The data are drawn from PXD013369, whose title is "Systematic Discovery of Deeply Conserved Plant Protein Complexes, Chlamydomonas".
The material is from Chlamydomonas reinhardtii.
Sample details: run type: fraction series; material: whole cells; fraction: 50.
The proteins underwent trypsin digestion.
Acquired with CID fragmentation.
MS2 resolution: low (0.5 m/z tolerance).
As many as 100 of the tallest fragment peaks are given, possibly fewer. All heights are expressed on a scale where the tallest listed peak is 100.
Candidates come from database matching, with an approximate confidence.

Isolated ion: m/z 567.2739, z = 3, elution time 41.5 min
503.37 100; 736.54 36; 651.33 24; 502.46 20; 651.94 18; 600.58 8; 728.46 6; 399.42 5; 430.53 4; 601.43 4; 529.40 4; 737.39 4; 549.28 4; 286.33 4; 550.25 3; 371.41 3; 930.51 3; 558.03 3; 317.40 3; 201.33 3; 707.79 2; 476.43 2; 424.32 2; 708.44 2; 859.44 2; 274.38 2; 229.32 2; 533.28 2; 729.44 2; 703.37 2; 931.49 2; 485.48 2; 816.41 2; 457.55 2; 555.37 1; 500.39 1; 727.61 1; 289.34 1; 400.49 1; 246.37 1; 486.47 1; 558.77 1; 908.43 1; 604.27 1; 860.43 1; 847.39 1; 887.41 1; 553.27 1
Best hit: DLGITASELQHGDGMR
Confidence: 90%
Modified residues: none; Precursor mass error: +0.2 ppm; Intensity explained: 23%; Backbone bonds with an ion: 3 of 15; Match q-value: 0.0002; Species: Chlamydomonas reinhardtii; Precursor neutral mass: 1698.800 Da; Order not shown by the fragments: D1-L2, T5-R16
Fragment matches: y12^2 (651.33) | y13^2 (707.79) | y14^2 (736.54) | b4 (399.42) | b4 iso1 (400.49)